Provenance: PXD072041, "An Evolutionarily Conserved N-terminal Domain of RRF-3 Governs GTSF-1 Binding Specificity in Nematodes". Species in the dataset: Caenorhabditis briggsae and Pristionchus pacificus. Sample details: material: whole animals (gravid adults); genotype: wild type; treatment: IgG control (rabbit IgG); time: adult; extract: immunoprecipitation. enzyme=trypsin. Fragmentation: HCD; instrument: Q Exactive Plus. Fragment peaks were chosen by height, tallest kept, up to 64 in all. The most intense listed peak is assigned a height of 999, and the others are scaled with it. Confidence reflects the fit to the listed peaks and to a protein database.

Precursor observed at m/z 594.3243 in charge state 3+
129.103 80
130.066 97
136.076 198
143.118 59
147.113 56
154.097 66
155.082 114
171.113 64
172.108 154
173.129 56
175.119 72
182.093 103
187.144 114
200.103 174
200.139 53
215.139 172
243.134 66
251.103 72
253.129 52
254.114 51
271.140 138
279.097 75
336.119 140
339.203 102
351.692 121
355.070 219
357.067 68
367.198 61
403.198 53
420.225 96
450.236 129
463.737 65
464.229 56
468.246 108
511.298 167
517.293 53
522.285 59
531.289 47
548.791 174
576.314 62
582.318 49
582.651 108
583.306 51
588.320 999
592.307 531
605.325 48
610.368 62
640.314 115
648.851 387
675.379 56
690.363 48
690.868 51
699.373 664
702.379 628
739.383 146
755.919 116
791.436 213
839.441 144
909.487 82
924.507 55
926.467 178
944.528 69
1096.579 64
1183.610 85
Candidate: QAALTLSGLSHPSEITR
Posterior probability: 0.99
Elemental formula: C76H129N23O26
Mass error: +1.8 ppm
Share of listed intensity explained: 70%
Bonds covered: 11 of 16
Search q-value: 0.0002
Species: Pristionchus pacificus
Neutral mass: 1779.951 Da
Assigned peaks: 175.119 (y1), 605.325 (y5), 702.379 (y6), 351.692 (y6++), 839.441 (y7), 420.225 (y7++), 926.467 (y8), 463.737 (y8++), 1096.579 (y10), 548.791 (y10++), 1183.610 (y11), 592.307 (y11++), 648.851 (y12++), 699.373 (y13++), 755.919 (y14++), 791.436 (y15++), 200.103 (b2), 271.140 (b3), 583.306 (y11-H2O++), 690.363 (y13-H2O++), 690.868 (y13-NH3++), 182.093 (b2-H2O), 253.129 (b3-H2O), 254.114 (b3-NH3), 367.198 (b4-NH3), 468.246 (b5-NH3), 924.507 (b10-H2O), 531.289 (b11-H2O++), 172.108 (a2), 588.320 (precursor-H2O+++), 143.118 (int. GL-CO), 171.113 (int. GL), 187.144 (int. LT-CO), 215.139 (int. LT), 243.134 (int. EI)